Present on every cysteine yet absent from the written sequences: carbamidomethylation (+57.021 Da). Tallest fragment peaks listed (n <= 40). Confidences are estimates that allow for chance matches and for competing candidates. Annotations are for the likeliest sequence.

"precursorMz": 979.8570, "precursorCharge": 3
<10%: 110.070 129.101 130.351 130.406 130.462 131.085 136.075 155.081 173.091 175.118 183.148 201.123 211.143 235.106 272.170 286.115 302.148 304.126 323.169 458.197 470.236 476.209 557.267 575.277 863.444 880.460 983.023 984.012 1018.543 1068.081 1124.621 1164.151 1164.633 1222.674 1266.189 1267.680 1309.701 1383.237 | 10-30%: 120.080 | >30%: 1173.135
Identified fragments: none
Assignment: none found
Neutral mass: 2936.549 Da

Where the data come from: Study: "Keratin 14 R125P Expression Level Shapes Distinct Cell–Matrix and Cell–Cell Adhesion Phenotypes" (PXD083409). Species of origin: Homo sapiens. Recorded for this sample: material: integrin adhesion complexes from keratinocytes; time: 72 h culture; extract: DTBP-crosslinked integrin adhesion complex isolation, in-gel trypsin digestion. Peptides were produced with trypsin as the protease. These spectra were measured on Q Exactive HF.